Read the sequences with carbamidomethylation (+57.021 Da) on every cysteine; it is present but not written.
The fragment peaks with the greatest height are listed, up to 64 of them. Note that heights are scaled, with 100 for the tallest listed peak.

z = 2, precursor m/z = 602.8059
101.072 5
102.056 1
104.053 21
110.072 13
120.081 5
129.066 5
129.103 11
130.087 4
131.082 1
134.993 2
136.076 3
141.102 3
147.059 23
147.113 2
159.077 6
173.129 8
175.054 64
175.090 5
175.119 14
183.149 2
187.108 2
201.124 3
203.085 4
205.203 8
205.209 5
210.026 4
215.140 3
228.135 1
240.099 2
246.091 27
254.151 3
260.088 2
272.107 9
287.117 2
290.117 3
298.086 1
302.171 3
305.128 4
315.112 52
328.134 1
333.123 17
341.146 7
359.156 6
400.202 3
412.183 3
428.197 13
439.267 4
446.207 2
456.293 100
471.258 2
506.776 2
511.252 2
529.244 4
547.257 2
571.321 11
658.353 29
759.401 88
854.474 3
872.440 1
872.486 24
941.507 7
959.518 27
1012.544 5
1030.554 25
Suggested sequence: (carb)-MASLTSDPLAR - 0.99
PTMs: carbamylation on the N-terminus | Calculated mass: 1203.5918 Da | Precursor mass error: +4.5 ppm | Source protein: Arginine-glutamic acid dipeptide repeats protein (RERE, Q9P2R6) | Residues: 1406-1416 | Protein's organism: Homo sapiens | Observed mass: 1203.597 Da | Order not fixed by the main ion series: P8-A10
Marked peaks:
104.053 → imm(M)
131.082 → int(AS-CO)
147.059 → a1
159.077 → int(AS)
173.129 → int(SL-CO)
175.054 → b1
175.119 → y1
201.124 → int(SL)
215.140 → int(LT)
246.091 → b2
302.171 → int(SLT)
305.128 → a3
315.112 → b3-H2O
333.123 → b3
428.197 → b4-H2O
439.267 → y4-NH3
446.207 → b4
456.293 → y4
471.258 → y9-H2O^2
506.776 → y10-H2O^2
529.244 → b5-H2O
547.257 → b5
571.321 → y5
658.353 → y6
759.401 → y7
854.474 → y8-H2O
872.486 → y8
941.507 → y9-H2O
959.518 → y9
1012.544 → y10-H2O
1030.554 → y10

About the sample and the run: The sample is from Homo sapiens. Recorded for this sample: strain: U2OS; material: cells; method: Q Exactive HF; fraction: F1. Digestion was done with trypsin. The peptide ions were fragmented by HCD.